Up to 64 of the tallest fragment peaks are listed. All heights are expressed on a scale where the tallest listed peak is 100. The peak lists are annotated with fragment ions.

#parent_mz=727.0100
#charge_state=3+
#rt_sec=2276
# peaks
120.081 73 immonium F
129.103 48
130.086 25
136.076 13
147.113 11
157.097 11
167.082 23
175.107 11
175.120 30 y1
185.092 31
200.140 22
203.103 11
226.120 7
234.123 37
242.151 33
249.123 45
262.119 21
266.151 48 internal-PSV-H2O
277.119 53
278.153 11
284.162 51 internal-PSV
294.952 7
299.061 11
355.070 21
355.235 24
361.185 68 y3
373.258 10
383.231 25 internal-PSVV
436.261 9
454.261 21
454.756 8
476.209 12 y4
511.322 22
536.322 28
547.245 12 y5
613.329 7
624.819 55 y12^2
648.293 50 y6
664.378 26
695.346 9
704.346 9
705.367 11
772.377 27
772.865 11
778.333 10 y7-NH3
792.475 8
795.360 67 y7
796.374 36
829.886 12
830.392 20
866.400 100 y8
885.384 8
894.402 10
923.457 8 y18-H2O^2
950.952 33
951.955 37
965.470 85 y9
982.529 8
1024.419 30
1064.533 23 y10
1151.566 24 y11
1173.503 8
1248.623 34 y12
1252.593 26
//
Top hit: EN[+0.9840]AEGARTTPSVVAFTADGER
Certainty: leaning
Other candidates: ENAEGAR[+0.9840]TTPSVVAFTADGER [doubtful]; ENAEGARTTPSVVAFTADGER selected as M+1 [doubtful]
Protein match: Stress-70 protein, mitochondrial (HSPA9, P38646) | Residues: 79-99

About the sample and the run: The sample derives from Homo sapiens. Peptides were fragmented with HCD.